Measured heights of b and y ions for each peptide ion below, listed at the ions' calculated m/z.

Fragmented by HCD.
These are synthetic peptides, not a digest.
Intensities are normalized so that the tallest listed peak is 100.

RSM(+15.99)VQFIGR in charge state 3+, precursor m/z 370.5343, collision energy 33
#1 175.119,90 (y1)
#2 196.092,26 (b3^2)
#3 232.140,38 (y2)
#4 244.140,30 (b2)
#5 345.224,50 (y3)
#6 391.176,100 (b3)
#7 490.244,27 (b4)
#8 492.293,93 (y4)
#9 618.303,11 (b5)
#10 620.352,14 (y5)
#11 719.420,2 (y6)
#12 765.371,2 (b6)

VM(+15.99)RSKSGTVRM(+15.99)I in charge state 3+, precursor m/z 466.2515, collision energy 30
#1 309.673,100 (b5^2)
#2 353.189,58 (b6^2)
#3 381.700,33 (b7^2)
#4 435.238,42 (y3)
#5 454.255,17 (y8^2)
#6 481.758,8 (b9^2)
#7 490.244,17 (b4)
#8 534.307,58 (y4)
#9 559.809,8 (b10^2)
#10 575.822,17 (y10^2)
#11 618.339,67 (b5)
#12 635.354,33 (y5)
#13 649.339,67 (y11^2)
#14 692.376,83 (y6)
#15 779.408,67 (y7)

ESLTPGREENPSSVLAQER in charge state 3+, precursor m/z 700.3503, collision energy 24
#1 175.119,1 (y1)
#2 217.082,4 (b2)
#3 304.162,2 (y2)
#4 308.674,2 (y5^2)
#5 330.166,5 (b3)
#6 358.208,1 (y6^2)
#7 431.214,11 (b4)
#8 432.220,7 (y3)
#9 493.767,20 (y9^2)
#10 503.257,20 (y4)
#11 550.788,2 (y10^2)
#12 605.789,1 (b11^2)
#13 616.341,22 (y5)
#14 649.305,3 (b12^2)
#15 692.821,2 (b13^2)
#16 715.410,9 (y6)
#17 742.355,2 (b14^2)
#18 786.392,3 (y14^2)
#19 798.897,1 (b15^2)
#20 802.442,19 (y7)
#21 834.919,100 (y15^2)
#22 885.442,24 (y16^2)
#23 889.474,5 (y8)
#24 941.984,8 (y17^2)
#25 985.500,1 (y18^2)
#26 986.527,6 (y9)
#27 999.474,1 (b9)
#28 1113.517,8 (b10)

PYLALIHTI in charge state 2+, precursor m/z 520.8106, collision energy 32
#1 132.102,12 (y1)
#2 261.123,100 (b2)
#3 370.208,40 (y3)
#4 374.207,36 (b3)
#5 445.245,13 (b4)
#6 558.329,22 (b5)
#7 667.414,27 (y6)
#8 780.498,42 (y7)
#9 943.561,23 (y8)

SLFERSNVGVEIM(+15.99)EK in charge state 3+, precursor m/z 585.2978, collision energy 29
#1 147.113,3 (y1)
#2 201.123,17 (b2)
#3 276.155,2 (y2)
#4 348.192,2 (b3)
#5 382.697,2 (y6^2)
#6 417.709,2 (b7^2)
#7 423.191,7 (y3)
#8 467.243,2 (b8^2)
#9 495.754,3 (b9^2)
#10 536.275,10 (y4)
#11 639.330,4 (y11^2)
#12 665.317,22 (y5)
#13 703.851,15 (y12^2)
#14 764.386,7 (y6)
#15 777.385,100 (y13^2)
#16 821.407,23 (y7)
#17 833.927,2 (y14^2)
#18 834.410,21 (b7)
#19 920.476,2 (y8)
#20 933.479,4 (b8)
#21 990.500,11 (b9)

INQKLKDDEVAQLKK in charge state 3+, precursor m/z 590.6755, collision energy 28
#1 147.113,47 (y1)
#2 228.134,44 (b2)
#3 275.208,18 (y2)
#4 294.197,6 (y5^2)
#5 343.732,12 (y6^2)
#6 356.193,18 (b3)
#7 363.237,3 (b6^2)
#8 388.292,12 (y3)
#9 408.253,6 (y7^2)
#10 420.751,15 (b7^2)
#11 465.766,12 (y8^2)
#12 478.264,26 (b8^2)
#13 484.288,12 (b4)
#14 516.350,18 (y4)
#15 523.280,9 (y9^2)
#16 542.785,18 (b9^2)
#17 587.388,65 (y5)
#18 592.320,26 (b10^2)
#19 597.372,12 (b5)
#20 627.838,9 (b11^2)
#21 643.869,26 (y11^2)
#22 686.456,29 (y6)
#23 691.867,24 (b12^2)
#24 707.917,50 (y12^2)
#25 725.467,3 (b6)
#26 748.409,18 (b13^2)
#27 771.946,62 (y13^2)
#28 812.457,21 (b14^2)
#29 815.499,18 (y7)
#30 828.968,100 (y14^2)
#31 840.494,3 (b7)
#32 930.525,12 (y8)
#33 955.521,3 (b8)
#34 1045.552,12 (y9)
#35 1084.563,6 (b9)
#36 1173.647,6 (y10)

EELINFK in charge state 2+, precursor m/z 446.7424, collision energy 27
#1 147.113,16 (y1)
#2 259.092,12 (b2)
#3 294.181,37 (y2)
#4 317.700,15 (y5^2)
#5 372.177,3 (b3)
#6 408.224,100 (y3)
#7 521.308,72 (y4)
#8 634.392,57 (y5)
#9 763.435,4 (y6)

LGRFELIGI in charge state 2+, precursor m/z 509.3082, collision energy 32
#1 132.102,30 (y1)
#2 171.113,12 (b2)
#3 189.123,46 (y2)
#4 302.207,4 (y3)
#5 358.708,4 (b6^2)
#6 603.325,40 (b5)
#7 716.409,100 (b6)
#8 829.493,53 (b7)
#9 886.515,32 (b8)

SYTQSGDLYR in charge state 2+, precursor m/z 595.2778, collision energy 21
#1 175.119,6 (y1)
#2 251.103,50 (b2)
#3 338.182,7 (y2)
#4 352.150,22 (b3)
#5 419.706,7 (y7^2)
#6 451.266,6 (y3)
#7 470.230,100 (y8^2)
#8 480.209,6 (b4)
#9 551.762,7 (y9^2)
#10 566.293,5 (y4)
#11 567.241,10 (b5)
#12 623.315,31 (y5)
#13 710.347,59 (y6)
#14 838.405,30 (y7)
#15 852.373,1 (b8)
#16 939.453,53 (y8)
#17 1015.437,1 (b9)

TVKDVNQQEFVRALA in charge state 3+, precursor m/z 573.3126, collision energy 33
#1 201.123,66 (b2)
#2 203.139,6 (y2)
#3 274.176,2 (y3)
#4 329.182,4 (b6^2)
#5 329.218,2 (b3)
#6 338.711,2 (y6^2)
#7 393.211,14 (b7^2)
#8 430.277,32 (y4)
#9 444.245,10 (b4)
#10 457.241,11 (b8^2)
#11 467.261,2 (y8^2)
#12 521.762,5 (b9^2)
#13 529.346,38 (y5)
#14 543.314,11 (b5)
#15 657.357,10 (b6)
#16 676.414,100 (y6)
#17 695.360,3 (y12^2)
#18 722.881,12 (b12^2)
#19 758.399,12 (b13^2)
#20 759.407,33 (y13^2)
#21 785.415,15 (b7)
#22 805.457,83 (y7)
#23 913.474,4 (b8)
#24 933.515,27 (y8)
#25 1042.516,4 (b9)
#26 1061.574,3 (y9)
#27 1175.617,6 (y10)

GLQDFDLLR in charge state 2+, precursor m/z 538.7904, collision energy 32
#1 171.113,23 (b2)
#2 175.119,22 (y1)
#3 288.203,17 (y2)
#4 299.171,5 (b3)
#5 332.195,6 (y5^2)
#6 401.287,37 (y3)
#7 414.198,3 (b4)
#8 453.738,3 (y7^2)
#9 516.314,34 (y4)
#10 663.382,52 (y5)
#11 778.409,100 (y6)
#12 906.468,69 (y7)